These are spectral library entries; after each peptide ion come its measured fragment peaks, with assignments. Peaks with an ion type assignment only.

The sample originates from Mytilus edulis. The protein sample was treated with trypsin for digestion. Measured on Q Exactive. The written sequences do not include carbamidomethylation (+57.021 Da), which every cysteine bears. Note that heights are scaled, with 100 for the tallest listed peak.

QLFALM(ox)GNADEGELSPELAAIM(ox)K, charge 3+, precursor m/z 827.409
214.154	17.8 a2+
230.149	17.1 y2-CH4SO+
242.149	19.9 b2+
294.148	47.0 y2+
340.186	22.1 internal PEL
372.191	23.9 b3-NH3+
407.230	24.5 y3+
414.268	17.6 y4-CH4SO+
443.226	23.0 b4-NH3+
444.745	38.9 y8++
460.253	21.7 b4+
478.267	24.5 y4+
482.261	38.8 internal PELAA
549.305	33.1 y5+
556.314	18.7 b5-NH3+
595.344	16.0 internal PELAAI
662.387	22.1 y6+
703.349	16.5 b6-NH3+
720.374	24.9 b6+
824.488	73.6 y8-CH4SO+
888.485	100.0 y8+
945.442	17.2 b9-NH3+
962.471	21.9 b9+
975.518	54.4 y9+
1392.608	16.3 b13+
Confidence: confident

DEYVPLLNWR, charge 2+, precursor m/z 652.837
102.055	4.8 imm E
136.075	57.1 imm Y
158.092	1.4 y1-NH3+
159.090	2.0 imm W
175.119	8.1 y1+
183.148	6.2 internal PL-CO
211.143	6.7 internal PL
217.081	16.6 a2+
245.076	59.1 b2+
324.227	2.1 internal PLL
344.167	1.4 y2-NH3+
361.197	1.4 y2+
380.145	1.1 a3+
390.126	1.4 b3-H2O+
399.734	6.3 y6++
408.139	18.2 b3+
438.268	4.3 internal PLLN
458.211	1.4 y3-NH3+
588.321	6.2 y4+
624.346	2.0 internal PLLNW
701.408	4.9 y5+
781.435	5.1 y6-NH3+
798.459	100.0 y6+
897.525	8.8 y7+
Confidence: confident

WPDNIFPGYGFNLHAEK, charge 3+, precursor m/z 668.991
147.112	28.2 y1+
155.081	28.0 internal PG
159.091	65.7 imm W
209.102	20.2 internal HA
213.086	10.4 internal PD
230.076	10.1 internal DN
258.144	16.7 y2-H2O+
327.129	71.5 internal PDN
347.190	35.0 y3+
399.164	20.1 b3+
440.211	47.0 internal PDNI
466.240	10.1 y4-H2O+
484.251	75.5 y4+
496.179	43.4 b4-NH3+
513.207	26.6 b4+
587.279	29.0 internal PDNIF
597.330	28.3 y5+
598.294	47.1 a5+
609.263	33.2 b5-NH3+
616.806	44.8 y11++
626.292	56.0 b5+
711.373	52.5 y6+
756.338	19.2 b6-NH3+
773.351	35.2 b6+
858.433	29.9 y7+
898.432	10.2 y8-NH3+
915.466	93.8 y8+
927.434	28.6 b8+
1078.520	28.6 y9+
1079.520	29.4 y9+ M+1
1135.549	55.9 y10+
1232.600	100.0 y11+
Confidence: confident